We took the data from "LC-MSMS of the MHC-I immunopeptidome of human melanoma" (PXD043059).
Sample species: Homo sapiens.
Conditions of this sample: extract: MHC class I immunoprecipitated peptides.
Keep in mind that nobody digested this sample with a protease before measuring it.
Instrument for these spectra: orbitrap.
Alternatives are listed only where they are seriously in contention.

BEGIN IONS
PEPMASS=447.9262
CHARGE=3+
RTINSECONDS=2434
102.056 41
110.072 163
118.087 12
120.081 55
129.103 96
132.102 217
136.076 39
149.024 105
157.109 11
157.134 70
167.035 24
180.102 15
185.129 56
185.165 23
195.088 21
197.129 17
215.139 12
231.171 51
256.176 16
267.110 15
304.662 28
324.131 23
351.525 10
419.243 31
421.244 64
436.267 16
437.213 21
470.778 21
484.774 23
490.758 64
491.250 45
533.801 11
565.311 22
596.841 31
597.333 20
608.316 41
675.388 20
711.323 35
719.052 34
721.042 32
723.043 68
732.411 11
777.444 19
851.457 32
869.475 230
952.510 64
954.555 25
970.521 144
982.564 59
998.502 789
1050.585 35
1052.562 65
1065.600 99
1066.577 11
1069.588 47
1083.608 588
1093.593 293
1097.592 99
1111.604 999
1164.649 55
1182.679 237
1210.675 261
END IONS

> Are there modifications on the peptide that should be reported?
No.

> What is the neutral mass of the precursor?
Using (m/z − 1.00728) × 3, the mass is 1340.757 Da.

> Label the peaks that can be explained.
y1 +L (132.102) | y2 +V (231.171) | b2 +RV (256.176) | b3 +Y (419.243) | b5 +QK (675.388) | b6 +G (732.411) | b7 +H (869.475) | b8 +E (998.502) | b9 +L (1111.604) | b10 +V (1210.675) | y9-NH3 (1069.588) | b7-H2O (851.457) | b8-H2O²⁺ (490.758) | b8-NH3²⁺ (491.250) | b9-H2O (1093.593) | b10-H2O²⁺ (596.841) | b10-NH3²⁺ (597.333) | a8 (970.521) | a9 (1083.608) | a10 (1182.679) | internal GH (195.088) | internal HE (267.110) | internal GHE (324.131) | internal GHEL (437.213) | imm E (102.056) | imm H (110.072) | imm Y (136.076)

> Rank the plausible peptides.
RVYQKGHELVL
Assignment confidence: almost certain
Other candidates: none